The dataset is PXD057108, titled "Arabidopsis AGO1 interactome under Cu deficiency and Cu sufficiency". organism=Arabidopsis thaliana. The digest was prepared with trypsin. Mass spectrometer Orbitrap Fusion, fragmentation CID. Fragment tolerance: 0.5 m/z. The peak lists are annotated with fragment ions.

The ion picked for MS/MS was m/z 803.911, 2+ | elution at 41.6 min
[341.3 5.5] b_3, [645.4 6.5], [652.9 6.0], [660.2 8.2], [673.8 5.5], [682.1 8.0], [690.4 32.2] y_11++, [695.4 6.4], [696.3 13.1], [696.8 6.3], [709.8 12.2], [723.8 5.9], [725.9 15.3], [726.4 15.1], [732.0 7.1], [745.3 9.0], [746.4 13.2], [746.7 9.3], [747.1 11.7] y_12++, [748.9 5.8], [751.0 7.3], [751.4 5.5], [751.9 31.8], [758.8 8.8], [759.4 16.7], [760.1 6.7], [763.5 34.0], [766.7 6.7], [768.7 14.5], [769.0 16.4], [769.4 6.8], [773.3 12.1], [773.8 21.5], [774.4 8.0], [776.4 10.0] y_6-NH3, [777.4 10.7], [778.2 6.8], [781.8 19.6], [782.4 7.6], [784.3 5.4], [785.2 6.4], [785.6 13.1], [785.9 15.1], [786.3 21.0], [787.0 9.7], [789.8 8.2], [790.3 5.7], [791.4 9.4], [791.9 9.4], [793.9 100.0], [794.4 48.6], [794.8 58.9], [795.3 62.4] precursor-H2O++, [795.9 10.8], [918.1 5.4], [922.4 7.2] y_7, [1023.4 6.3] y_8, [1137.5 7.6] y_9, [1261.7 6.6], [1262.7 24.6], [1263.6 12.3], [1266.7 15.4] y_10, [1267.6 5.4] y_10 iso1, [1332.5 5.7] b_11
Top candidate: NLIENTEENFQKK
Conf.: very strong
Calculated mass: 1605.7999 Da
Explained intensity: 18%
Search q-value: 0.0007
Residues the ladder does not order: E7-Q11